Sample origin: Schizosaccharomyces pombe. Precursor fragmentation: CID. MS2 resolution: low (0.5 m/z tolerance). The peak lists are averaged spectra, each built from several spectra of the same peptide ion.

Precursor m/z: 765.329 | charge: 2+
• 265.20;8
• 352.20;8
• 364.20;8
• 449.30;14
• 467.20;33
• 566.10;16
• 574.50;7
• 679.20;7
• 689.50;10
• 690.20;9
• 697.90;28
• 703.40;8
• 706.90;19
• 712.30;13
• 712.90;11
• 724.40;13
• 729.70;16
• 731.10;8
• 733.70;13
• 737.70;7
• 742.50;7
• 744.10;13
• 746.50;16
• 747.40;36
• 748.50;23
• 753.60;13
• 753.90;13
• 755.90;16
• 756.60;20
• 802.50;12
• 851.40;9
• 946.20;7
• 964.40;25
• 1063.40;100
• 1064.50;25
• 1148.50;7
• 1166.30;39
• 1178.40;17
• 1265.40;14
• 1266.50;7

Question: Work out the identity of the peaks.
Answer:
- 352.20: y3
- 364.20: b3
- 467.20: y4
- 566.10: y5
- 679.20: y6
- 851.40: b7
- 946.20: b8-H2O
- 964.40: b8
- 1063.40: b9
- 1064.50: b9+i
- 1148.50: y10-H2O
- 1166.30: y10
- 1178.40: b10
- 1265.40: b11
- 1266.50: b11+i

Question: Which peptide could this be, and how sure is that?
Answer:
1) EYAPM(ox)QDLVDSM(ox)V: almost certain, 99%

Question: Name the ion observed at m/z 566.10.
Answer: Identity of m/z 566.10: y5 - the last 5 residues (VDSMV), charge 1+.

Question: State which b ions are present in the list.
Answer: b3, b7, b8, b9, b10 and b11.

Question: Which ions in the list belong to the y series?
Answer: y3, y4, y5, y6 and y10.